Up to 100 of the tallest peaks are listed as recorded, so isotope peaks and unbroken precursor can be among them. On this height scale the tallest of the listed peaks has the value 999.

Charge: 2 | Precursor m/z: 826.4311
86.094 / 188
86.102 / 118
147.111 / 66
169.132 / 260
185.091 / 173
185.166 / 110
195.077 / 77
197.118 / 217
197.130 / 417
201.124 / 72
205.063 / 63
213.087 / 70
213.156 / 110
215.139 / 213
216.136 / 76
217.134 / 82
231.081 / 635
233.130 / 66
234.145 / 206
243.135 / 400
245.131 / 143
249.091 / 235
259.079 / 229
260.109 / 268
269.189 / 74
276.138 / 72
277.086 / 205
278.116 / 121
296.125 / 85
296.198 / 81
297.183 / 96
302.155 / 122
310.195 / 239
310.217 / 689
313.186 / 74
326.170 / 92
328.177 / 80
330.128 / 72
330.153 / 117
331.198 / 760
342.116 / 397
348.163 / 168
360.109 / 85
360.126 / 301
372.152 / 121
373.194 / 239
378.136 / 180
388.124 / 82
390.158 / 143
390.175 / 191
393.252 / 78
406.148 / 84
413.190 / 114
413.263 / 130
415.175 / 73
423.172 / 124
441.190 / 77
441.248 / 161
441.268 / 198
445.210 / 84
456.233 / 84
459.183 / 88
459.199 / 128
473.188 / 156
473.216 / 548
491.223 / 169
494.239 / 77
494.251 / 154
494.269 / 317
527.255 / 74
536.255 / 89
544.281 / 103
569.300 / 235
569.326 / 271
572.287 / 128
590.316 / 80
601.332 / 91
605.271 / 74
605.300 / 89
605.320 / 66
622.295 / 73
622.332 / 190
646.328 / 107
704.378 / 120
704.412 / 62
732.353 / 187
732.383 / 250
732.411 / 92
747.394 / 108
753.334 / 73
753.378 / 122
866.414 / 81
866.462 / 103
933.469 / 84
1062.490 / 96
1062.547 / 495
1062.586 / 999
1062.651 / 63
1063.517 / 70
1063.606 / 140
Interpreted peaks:
L/I immonium 86.094
y1 147.111
a2 215.139
y2-H2O 216.136
y2 234.145
b2 243.135
VPV internal 296.198
PVL internal 310.217
y3-H2O 313.186
b3-CH4SO 326.170
M(ox)TV-H2O internal 330.153
y3 331.198
M(ox)TV internal 348.163
EM(ox)T-H2O internal 360.126
b3-H2O 372.152
LMQ internal 373.194
EM(ox)T internal 378.136
b3 390.175
MQY internal 423.172
M(ox)TVP internal 445.210
b4-H2O 473.216
b4 491.223
y4 494.269
LMQY internal 536.255
PVLMQ internal 569.326
b5-H2O 572.287
b5 590.316
y5-NH3 605.300
y5 622.332
PVLMQY internal 732.383
y6 753.378
y7 866.462
y9 1062.547
ID: IEM(ox)TVPVLMQYPSK - secure, 99%
PTMs: oxidation on M3
Elemental formula: C74H122N16O22S2
Theoretical neutral mass: 1650.8361 Da
Error: +7.0 ppm
Matched intensity: 42%
Bond coverage: 11 of 13
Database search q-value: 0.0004

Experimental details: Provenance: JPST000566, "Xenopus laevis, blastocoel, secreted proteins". This sample is of Xenopus laevis origin. Proteome analysis of blastocoel fluid from Xenopus laevis embryos to identify secreted proteins, using sensitive nanoLC-MS/MS with miniaturized spray columns. Digestion of the proteins employed trypsin.